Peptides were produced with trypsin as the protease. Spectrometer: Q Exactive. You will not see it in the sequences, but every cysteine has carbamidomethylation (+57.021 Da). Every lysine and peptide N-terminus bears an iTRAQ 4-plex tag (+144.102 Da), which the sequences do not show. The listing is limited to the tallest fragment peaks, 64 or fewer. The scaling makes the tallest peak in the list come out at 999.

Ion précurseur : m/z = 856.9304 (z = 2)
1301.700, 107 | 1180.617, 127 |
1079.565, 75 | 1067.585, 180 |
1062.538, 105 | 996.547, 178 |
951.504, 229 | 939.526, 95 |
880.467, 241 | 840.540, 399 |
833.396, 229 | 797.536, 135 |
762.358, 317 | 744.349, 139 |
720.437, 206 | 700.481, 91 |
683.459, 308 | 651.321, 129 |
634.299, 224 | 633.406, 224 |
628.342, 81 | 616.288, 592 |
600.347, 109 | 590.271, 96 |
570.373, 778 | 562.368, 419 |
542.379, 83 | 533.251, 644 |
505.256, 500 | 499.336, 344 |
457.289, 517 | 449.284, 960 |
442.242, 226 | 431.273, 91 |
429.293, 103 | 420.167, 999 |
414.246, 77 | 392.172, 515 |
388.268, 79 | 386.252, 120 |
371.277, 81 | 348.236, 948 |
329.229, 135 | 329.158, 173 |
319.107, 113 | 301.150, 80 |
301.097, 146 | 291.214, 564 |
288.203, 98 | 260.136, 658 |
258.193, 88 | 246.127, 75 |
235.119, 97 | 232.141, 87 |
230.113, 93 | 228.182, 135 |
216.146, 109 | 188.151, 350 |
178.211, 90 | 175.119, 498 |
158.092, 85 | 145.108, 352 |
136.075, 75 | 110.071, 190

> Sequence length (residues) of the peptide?
The peptide is 13 residues long.

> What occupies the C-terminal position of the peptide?
K = lysine.

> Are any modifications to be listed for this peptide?
No, nothing to report.

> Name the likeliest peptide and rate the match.
1) DCLTQACSALTGK	0.99

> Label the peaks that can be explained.
cleaved tag 145.11
internal TQ 230.11
a1 232.14
b1 260.14
y1 291.21
internal ACS-H2O 301.10
internal TQA 301.15
internal ACS 319.11
y2 348.24
a2 392.17
b2 420.17
y3-H2O 431.27
y3 449.28
a3 505.26
b3 533.25
y4 562.37
b4-H2O 616.29
y5 633.41
b4 634.30
y6 720.44
b5-H2O 744.35
b5 762.36
b6 833.40
y7 880.47
y8 951.50
y9-NH3 1062.54
y9 1079.57
y10 1180.62